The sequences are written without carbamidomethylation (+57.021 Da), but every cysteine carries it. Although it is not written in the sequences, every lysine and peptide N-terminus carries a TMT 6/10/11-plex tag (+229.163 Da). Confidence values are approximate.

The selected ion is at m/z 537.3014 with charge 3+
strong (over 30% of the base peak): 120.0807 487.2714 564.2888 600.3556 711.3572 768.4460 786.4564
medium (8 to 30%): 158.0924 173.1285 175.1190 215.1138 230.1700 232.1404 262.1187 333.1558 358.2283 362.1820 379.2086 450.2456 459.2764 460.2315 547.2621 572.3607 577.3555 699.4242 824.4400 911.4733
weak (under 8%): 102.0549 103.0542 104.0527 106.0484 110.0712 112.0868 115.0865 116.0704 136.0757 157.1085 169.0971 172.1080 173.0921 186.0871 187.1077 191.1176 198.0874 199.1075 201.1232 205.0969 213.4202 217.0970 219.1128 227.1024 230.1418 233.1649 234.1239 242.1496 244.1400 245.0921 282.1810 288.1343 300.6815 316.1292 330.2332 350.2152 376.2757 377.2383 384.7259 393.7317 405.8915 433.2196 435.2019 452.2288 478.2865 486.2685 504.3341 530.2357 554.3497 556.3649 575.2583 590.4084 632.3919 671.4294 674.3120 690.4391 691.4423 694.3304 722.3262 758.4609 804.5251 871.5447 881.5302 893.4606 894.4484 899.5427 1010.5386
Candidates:
1. QEIVSLFNAFGR, firm
Modified residues: only the fixed ones; Molecular formula: C71[13C]4H117N18[15N]O20; Error: -0.2 ppm; Cleavages seen: 11 of 11; Source protein: ERO1-like protein alpha (ERO1A, Q96HE7); Protein positions: 438-449; Species: Homo sapiens; Observed mass: 1608.882 Da; Residues whose order the peaks leave open: none
Peak annotations: 487.27 b2; 600.36 b3; 120.08 Imm-F; 711.36 y6; 564.29 y5; 768.45 b5-18; 786.46 b5; 699.42 b4; 911.47 y8; 450.25 y4; 572.36 a3; 358.23 b1; 379.21 y3; 173.13 SL-28 internal; 175.12 y1; 158.09 y1-17; 333.16 FNA internal; 262.12 FN internal; 547.26 y5-17; 824.44 y7; 230.17 intact tag; 459.28 a2; 232.14 y2; 215.11 y2-17; 362.18 y3-17; 694.33 y6-17; 881.53 b6-18; 201.12 SL internal; 186.09 NA internal; 899.54 b6; 169.10 VS-18 internal; 1010.54 y9; 191.12 AF-28 internal; 330.23 a1; 112.09 Imm-R-17; 758.46 a5; 187.11 VS internal; 102.05 Imm-E; 433.22 y4-17; 671.43 a4; 219.11 AF internal; 894.45 y8-17; 205.10 FG internal; 871.54 a6; 157.11 y1-18; 234.12 FN-28 internal; 893.46 y8-18

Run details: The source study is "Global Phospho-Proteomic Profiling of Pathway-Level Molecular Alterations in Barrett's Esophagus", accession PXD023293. Biological source: Homo sapiens. Sample details: material: esophageal biopsy; multiplexed: Barrett's esophagus, paired adjacent normal and non-Barrett's control biopsies. Digest: trypsin. The experiment used Q Exactive HF-X as its mass spectrometer. Fragment m/z values are singly charged equivalents where a charge could be assigned, and as recorded otherwise.